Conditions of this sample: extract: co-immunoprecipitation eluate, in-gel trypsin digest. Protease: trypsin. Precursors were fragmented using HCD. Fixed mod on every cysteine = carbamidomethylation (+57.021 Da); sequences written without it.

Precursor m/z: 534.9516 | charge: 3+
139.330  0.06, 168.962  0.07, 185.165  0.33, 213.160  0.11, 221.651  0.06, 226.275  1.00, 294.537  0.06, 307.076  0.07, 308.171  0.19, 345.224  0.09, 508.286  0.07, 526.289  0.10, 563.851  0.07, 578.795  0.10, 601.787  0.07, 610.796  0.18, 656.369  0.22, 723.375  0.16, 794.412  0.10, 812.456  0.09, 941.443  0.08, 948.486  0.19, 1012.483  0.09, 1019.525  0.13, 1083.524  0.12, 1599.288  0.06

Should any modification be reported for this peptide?
Yes, this peptide carries oxidation on M8.

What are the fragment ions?
508.29 is y4 | 723.38 is y7 | 794.41 is y8 | 941.44 is y9 | 1012.48 is y10 | 1083.52 is y11 | 610.80 is y12++ | 213.16 is b2 | 948.49 is y10-CH4SO | 1019.53 is y11-CH4SO | 578.80 is y12-CH4SO++ | 601.79 is y12-H2O++ | 185.17 is a2 | 308.17 is int. AVH

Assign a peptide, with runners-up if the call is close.
* IVAVHAAM(ox)AGGTGLYR (high, 99%)

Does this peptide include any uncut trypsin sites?
Missed sites: 0.

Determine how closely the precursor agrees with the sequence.
Theoretical m/z 534.9522; mass error -1.1 ppm.